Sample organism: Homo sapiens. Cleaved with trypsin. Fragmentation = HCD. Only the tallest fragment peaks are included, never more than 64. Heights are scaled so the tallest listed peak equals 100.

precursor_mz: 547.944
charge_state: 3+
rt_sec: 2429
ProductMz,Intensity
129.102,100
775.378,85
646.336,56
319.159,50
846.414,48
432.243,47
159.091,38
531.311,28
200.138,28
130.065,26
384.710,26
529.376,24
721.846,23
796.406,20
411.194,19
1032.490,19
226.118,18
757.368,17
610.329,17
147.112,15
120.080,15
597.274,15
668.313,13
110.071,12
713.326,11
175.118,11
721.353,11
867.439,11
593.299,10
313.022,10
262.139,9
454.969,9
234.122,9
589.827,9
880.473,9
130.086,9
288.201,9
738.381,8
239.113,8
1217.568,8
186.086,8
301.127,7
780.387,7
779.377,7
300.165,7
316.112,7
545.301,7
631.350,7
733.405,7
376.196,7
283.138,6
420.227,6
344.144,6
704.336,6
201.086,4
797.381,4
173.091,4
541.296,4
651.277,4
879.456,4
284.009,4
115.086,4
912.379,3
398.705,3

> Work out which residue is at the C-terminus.
K = lysine.

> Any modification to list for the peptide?
Yes: deamidation on N14.

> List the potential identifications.
AKPQGQWAEDVLGN[Deamidated]K
Confidence: confident, 99%

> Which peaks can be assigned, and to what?
129.102,y1-H2O
130.086,y1-NH3
147.112,y1
159.091,Imm-W
173.091,AE-CO internal
186.086,QG internal
200.138,b2
201.086,AE internal
226.118,PQ internal
262.139,y2
283.138,PQG internal
316.112,AED internal
319.159,y3
344.144,EDV internal
398.705,b7++
411.194,PQGQ internal
432.243,y4
531.311,y5
593.299,b6-NH3
597.274,b11-NH3++
610.329,b6
646.336,y6
668.313,PQGQWA internal
713.326,y13-NH3++
721.846,y13++
757.368,y7-H2O
775.378,y7
779.377,b7-NH3
780.387,b7-NH3 isotope
796.406,b7
846.414,y8
867.439,b8
1032.490,y9
1217.568,y11

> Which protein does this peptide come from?
MHC class I polypeptide-related sequence A (MICA, Q29983), residues 66 to 80.

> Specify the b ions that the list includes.
b2, b6, b7 and b8.

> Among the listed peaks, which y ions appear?
y1, y2, y3, y4, y5, y6, y7, y8, y9, y11 and y13.